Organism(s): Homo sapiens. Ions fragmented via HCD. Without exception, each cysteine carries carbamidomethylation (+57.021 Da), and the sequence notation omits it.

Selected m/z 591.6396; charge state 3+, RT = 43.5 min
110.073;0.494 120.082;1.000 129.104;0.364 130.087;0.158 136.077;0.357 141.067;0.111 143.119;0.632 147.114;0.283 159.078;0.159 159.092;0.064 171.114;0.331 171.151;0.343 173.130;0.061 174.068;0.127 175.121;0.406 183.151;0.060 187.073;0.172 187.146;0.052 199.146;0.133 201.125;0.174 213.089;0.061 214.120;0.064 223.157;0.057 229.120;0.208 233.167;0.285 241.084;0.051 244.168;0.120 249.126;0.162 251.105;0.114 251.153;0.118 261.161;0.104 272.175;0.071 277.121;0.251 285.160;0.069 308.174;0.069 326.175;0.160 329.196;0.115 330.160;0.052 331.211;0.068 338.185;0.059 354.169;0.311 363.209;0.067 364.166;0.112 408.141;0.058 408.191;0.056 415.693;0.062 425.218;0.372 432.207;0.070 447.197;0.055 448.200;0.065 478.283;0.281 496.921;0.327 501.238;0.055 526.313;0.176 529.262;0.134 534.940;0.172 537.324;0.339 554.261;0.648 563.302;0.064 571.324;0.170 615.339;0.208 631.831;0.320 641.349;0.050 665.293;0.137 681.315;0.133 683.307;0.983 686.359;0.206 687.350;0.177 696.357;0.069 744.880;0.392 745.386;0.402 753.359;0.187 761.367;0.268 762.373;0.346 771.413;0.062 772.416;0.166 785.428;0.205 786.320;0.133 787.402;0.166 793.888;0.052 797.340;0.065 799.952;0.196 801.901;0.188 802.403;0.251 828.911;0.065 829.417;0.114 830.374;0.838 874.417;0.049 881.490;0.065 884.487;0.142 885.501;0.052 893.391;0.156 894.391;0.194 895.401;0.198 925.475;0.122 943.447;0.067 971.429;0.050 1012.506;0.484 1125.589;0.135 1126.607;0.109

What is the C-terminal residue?
R (arginine).

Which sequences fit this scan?
- AVNPEHLSYFHFVGR (prob. 0.99)

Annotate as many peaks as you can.
120.082: immonium F; 143.119: a(2)+; 110.073: immonium H; 1012.506: y(8)+; 175.121: y(1)+; 745.386: y(6)-NH3+; 744.880: y(12)++; 136.077: immonium Y; 762.373: b(13)-H2O++; 171.114: b(2)+; 496.921: y(12)+++; 631.831: y(10)++; 478.283: y(4)+; 802.403: y(13)++ isotope; 615.339: y(5)+; 801.901: y(13)++; 687.350: y(11)-H2O++; 534.940: y(13)+++; 1125.589: y(9)+; 925.475: y(7)+; 364.166: PEH internal; 432.207: FHF internal; 285.160: b(3)+; 696.357: y(11)++; 308.174: y(5)++; 331.211: y(3)+; 448.200: YFH internal; 563.302: y(9)++; 338.185: HLS internal